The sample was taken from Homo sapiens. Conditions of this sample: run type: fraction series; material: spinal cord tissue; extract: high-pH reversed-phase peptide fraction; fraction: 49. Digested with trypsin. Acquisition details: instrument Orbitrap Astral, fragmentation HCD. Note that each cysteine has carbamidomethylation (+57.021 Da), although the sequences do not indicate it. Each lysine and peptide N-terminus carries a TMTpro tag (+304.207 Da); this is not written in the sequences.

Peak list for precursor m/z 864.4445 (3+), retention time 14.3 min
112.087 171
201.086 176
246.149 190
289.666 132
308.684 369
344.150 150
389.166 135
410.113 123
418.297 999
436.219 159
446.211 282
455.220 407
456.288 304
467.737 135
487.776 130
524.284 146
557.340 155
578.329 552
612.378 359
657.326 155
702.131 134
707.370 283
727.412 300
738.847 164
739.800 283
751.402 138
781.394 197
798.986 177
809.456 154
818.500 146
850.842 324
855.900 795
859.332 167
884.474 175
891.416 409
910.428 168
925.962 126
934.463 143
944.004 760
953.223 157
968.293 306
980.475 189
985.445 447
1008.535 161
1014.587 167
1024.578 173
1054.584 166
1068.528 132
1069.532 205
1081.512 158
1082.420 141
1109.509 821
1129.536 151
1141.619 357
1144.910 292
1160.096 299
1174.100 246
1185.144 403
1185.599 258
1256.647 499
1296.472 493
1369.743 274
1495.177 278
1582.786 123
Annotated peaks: 112.087 imm(R-NH3), 246.149 y2, 418.297 b1, 456.288 y4, 578.329 b2, 612.378 y5, 707.370 b3, 727.412 y6, 891.416 b5-H2O, 934.463 y17-NH3++, 980.475 b6, 1054.584 y9, 1068.528 b16++, 1081.512 a7, 1109.509 b7, 1141.619 y10, 1256.647 y11, 1369.743 y12
Proposed sequence: ICEDSAEILDSDVLDRPLNI
Confidence: very strong, 99%
PTMs: only the fixed ones
Error: -0.2 ppm
Cleavages seen: 13 of 19
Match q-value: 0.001
From protein: Transportin-1 (TNPO1, Q92973)
Taxon: Homo sapiens
Observed mass: 2590.312 Da
Peptide ends: one end was not made by the enzyme
Order not shown by the fragments: D4-A6, D12-L14, P17-L18, N19-I20